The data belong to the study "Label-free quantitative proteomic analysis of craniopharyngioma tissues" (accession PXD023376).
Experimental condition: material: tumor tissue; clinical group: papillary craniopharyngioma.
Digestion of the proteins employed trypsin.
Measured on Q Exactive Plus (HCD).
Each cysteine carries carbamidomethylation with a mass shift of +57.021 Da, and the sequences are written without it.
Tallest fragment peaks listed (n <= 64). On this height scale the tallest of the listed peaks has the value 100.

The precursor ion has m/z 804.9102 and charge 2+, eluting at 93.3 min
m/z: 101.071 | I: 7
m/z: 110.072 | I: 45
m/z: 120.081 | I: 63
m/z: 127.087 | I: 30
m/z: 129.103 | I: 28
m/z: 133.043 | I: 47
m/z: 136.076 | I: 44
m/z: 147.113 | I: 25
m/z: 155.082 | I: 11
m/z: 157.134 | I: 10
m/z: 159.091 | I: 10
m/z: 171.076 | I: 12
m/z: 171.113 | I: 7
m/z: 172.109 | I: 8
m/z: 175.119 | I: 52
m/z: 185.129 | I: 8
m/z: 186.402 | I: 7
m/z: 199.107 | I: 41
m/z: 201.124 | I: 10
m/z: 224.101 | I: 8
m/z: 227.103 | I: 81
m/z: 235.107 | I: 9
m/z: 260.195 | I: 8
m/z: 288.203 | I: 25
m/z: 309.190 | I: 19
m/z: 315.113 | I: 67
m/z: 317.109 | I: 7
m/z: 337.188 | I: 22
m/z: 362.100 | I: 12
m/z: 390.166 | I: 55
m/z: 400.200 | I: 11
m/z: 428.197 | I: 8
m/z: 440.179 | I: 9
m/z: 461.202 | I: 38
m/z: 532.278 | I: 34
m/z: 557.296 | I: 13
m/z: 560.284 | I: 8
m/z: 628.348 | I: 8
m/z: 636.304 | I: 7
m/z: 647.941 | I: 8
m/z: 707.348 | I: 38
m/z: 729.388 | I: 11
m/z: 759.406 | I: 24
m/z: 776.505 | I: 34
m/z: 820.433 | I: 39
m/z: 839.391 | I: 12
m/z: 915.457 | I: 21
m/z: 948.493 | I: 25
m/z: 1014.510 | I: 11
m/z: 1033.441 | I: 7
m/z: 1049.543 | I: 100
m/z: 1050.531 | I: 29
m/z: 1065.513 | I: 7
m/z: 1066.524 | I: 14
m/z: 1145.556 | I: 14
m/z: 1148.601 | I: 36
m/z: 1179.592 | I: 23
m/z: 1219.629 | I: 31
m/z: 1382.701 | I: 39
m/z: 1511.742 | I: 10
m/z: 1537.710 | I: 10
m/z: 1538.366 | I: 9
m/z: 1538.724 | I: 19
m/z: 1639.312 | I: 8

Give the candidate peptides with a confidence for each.
PEYAVTQLAQTTMR (prob. 0.99)

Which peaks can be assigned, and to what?
101.071 imm(Q)
136.076 imm(Y)
157.134 internal-LA-CO
171.113 internal-AV
175.119 y1
185.129 internal-LA
199.107 a2
201.124 internal-VT
227.103 b2
235.107 internal-YA
390.166 b3
461.202 b4
636.304 y5
707.348 y6
820.433 y7
948.493 y8
1049.543 y9
1148.601 y10
1219.629 y11
1382.701 y12
1511.742 y13

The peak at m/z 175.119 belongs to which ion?
Peak m/z 175.119 -> y1: the last residue (R), charge 1+.

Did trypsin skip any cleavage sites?
None were missed.